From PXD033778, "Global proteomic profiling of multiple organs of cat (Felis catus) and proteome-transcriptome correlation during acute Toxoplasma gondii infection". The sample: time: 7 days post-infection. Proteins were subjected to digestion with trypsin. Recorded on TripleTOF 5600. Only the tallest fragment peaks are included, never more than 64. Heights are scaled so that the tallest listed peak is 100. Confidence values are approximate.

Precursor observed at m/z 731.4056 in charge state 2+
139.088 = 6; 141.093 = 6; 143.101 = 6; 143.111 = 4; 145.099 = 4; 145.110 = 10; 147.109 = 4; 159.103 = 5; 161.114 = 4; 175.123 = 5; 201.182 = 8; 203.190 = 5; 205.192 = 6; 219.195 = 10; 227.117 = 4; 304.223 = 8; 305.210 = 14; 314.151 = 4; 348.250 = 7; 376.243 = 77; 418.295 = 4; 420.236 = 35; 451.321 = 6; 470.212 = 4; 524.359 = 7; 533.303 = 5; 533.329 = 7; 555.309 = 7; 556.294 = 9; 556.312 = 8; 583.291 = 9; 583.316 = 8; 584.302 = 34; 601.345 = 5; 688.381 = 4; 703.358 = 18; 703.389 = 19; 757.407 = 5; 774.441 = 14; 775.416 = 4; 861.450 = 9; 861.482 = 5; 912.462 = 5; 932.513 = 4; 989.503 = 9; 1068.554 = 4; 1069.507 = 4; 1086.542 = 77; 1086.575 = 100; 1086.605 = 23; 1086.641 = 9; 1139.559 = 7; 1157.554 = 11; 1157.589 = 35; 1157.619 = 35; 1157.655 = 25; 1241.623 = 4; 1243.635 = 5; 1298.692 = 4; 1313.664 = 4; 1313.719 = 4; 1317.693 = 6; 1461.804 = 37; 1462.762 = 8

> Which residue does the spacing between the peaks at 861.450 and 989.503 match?
A gap of 128.053 fits glutamine (Q), residue mass 128.059.

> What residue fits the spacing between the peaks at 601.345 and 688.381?
Gap 87.036: serine (S), residue mass 87.032.

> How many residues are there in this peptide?
Residue count: 10.

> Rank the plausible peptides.
[iTRAQ8plex]-APQSPFQNLR 99%

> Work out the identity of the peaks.
305.210 -> whole tag | 348.250 -> a1+ | 376.243 -> b1+ | 601.345 -> b3+ | 688.381 -> b4+ | 757.407 -> y6-NH3+ | 774.441 -> y6+ | 861.450 -> y7+ | 932.513 -> b6+ | 989.503 -> y8+ | 1068.554 -> y9-H2O+ | 1086.575 -> y9+ | 1157.589 -> b8-NH3+ | 1461.804 -> p+